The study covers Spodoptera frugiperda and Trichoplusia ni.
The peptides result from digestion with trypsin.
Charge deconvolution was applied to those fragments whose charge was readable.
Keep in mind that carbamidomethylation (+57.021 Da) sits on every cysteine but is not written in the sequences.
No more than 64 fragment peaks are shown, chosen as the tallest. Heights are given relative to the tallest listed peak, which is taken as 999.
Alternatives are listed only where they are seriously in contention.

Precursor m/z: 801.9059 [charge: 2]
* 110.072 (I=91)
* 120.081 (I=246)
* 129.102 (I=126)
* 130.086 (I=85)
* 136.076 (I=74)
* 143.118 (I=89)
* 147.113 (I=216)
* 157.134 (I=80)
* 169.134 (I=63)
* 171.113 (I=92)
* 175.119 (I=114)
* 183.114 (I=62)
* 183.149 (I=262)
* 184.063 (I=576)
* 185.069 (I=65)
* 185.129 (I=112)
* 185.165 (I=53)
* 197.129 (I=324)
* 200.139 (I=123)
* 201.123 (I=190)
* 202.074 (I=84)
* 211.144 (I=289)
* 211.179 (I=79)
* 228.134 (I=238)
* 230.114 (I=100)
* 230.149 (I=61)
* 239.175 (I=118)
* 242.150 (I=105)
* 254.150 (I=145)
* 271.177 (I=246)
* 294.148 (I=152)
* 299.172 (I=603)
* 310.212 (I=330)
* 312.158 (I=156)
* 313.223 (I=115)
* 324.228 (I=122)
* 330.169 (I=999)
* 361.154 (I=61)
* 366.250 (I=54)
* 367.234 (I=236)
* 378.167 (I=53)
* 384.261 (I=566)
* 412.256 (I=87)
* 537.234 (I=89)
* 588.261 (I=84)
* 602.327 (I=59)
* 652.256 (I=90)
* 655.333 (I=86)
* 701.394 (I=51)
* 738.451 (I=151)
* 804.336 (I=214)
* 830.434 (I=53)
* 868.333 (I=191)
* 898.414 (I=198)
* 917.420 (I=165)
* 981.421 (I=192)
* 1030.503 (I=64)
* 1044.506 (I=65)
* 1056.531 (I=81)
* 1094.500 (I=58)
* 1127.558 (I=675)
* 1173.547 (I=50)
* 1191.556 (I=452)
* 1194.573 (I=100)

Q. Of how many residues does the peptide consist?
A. 15 amino acid residues.

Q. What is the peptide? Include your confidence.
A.
1. AGLGLPLLSEDQDM[Oxidation]K, probability 99%

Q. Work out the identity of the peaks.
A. 147.113 y1, 294.148 y2, 537.234 y4, 652.256 y5, 868.333 y7, 981.421 y8, 1094.500 y9, 1191.556 y10, 242.150 b3, 299.172 b4, 412.256 b5, 129.102 y1-H2O, 130.086 y1-NH3, 230.149 y2-CH4SO, 588.261 y5-CH4SO, 804.336 y7-CH4SO, 917.420 y8-CH4SO, 1030.503 y9-CH4SO, 1127.558 y10-CH4SO, 1173.547 y10-H2O, 271.177 a4, 384.261 a5, 228.134 int. GLG, 312.158 int. LSE-H2O, 324.228 int. LPL, 330.169 int. LSE, 655.333 int. PLLSED

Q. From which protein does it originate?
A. Zinc finger protein-like 1 homolog (LOC118275888, A0A2H1WQ04, Spodoptera frugiperda), residues 130 to 144; number of other genes with the same peptide: 1.

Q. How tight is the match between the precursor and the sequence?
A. The deviation from the calculated m/z of 801.9058 is +0.1 ppm.